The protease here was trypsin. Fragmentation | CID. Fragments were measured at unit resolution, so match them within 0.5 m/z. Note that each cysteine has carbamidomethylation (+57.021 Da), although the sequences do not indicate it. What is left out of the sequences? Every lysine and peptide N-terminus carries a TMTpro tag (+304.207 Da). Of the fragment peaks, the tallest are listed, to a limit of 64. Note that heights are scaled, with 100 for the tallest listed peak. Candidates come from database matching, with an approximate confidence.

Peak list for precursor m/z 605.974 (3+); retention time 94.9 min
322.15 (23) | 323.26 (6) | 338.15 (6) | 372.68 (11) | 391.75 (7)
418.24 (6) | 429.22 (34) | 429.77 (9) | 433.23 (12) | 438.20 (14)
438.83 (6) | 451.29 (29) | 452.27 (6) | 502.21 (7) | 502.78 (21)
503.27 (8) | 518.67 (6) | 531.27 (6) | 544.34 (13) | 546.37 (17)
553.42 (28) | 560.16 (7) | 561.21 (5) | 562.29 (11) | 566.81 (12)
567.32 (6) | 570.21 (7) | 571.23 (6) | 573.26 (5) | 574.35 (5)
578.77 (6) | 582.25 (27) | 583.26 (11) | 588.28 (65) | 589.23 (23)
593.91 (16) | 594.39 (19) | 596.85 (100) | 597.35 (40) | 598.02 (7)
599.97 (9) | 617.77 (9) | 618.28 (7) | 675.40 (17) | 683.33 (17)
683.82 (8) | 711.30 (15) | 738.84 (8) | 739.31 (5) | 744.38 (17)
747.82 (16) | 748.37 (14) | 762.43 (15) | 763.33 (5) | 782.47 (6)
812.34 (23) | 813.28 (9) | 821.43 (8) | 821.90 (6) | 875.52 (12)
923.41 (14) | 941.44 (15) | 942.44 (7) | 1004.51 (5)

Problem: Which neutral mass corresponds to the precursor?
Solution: From (m/z − 1.00728) × 3 we get 1814.900 Da.

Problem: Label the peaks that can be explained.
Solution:
322.15 → y2
433.23 → b1
451.29 → y3
452.27 → y3 isotope
502.78 → b6++
544.34 → b7-H2O++
546.37 → b2
553.42 → b7++
562.29 → y9-H2O++
582.25 → y4
583.26 → y4 isotope
599.97 → prec-H2O+++
617.77 → b8++
675.40 → b3
683.33 → b9++ or y11-H2O++
711.30 → y5
738.84 → b10-H2O++
744.38 → b4-H2O
747.82 → b10++
762.43 → b4
763.33 → b4 isotope
812.34 → y6
813.28 → y6 isotope
821.43 → b11++
875.52 → b5
923.41 → y7-H2O
941.44 → y7
942.44 → y7 isotope
1004.51 → b6

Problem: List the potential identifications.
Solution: QIESLETEMEFR [99%]

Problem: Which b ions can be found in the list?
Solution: b1, b2, b3, b4, b5, b6, b7, b8, b10 and b11.

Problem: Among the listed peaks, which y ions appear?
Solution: y2, y3, y4, y5, y6 and y7.

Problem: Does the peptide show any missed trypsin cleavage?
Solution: No, none.